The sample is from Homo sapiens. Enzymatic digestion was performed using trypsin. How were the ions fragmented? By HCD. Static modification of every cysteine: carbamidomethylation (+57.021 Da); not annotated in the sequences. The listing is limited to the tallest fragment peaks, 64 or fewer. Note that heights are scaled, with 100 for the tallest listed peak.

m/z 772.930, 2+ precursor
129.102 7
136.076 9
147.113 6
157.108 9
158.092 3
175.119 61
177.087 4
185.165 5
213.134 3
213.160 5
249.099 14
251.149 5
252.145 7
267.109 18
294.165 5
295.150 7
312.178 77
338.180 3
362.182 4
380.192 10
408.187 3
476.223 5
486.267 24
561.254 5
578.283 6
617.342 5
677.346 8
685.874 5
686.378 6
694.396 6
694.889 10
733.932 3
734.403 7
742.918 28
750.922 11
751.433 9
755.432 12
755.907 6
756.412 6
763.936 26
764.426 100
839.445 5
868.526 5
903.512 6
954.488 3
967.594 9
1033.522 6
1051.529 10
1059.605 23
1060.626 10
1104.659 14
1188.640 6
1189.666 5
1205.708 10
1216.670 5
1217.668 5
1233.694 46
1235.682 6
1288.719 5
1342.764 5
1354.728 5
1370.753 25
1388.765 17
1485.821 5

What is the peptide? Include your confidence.
RTVEGVLIVHEHR
Probability: 99%

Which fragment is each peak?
[(157.11, "y1-H2O"), (158.09, "y1-NH3"), (175.12, "y1"), (185.17, "VL-CO internal"), (213.16, "VL internal"), (249.10, "HE-H2O internal"), (267.11, "HE internal"), (294.17, "y2-H2O"), (295.15, "y2-NH3"), (312.18, "y2"), (486.27, "b4"), (561.25, "y4-NH3"), (578.28, "y4"), (677.35, "y5"), (685.87, "b12²⁺"), (686.38, "y12-NH3²⁺"), (694.89, "y12²⁺"), (755.43, "b7"), (763.94, "p-H2O²⁺"), (764.43, "p-NH3²⁺"), (868.53, "b8"), (903.51, "y7"), (967.59, "b9"), (1059.61, "y9"), (1104.66, "b10"), (1188.64, "y10"), (1216.67, "b11-NH3"), (1217.67, "b11-NH3 iso1"), (1233.69, "b11"), (1342.76, "a12"), (1370.75, "b12"), (1388.77, "y12")]

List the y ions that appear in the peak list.
y1, y2, y4, y5, y7, y9, y10 and y12.

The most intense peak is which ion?
m/z 764.426 is labelled p-NH3²⁺, which refers to the whole peptide after loss of ammonia.

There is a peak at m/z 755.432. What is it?
The identity of the m/z 755.432 peak is b7: the first 7 residues (RTVEGVL), charge 1+.

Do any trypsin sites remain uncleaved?
1 in total, after R1.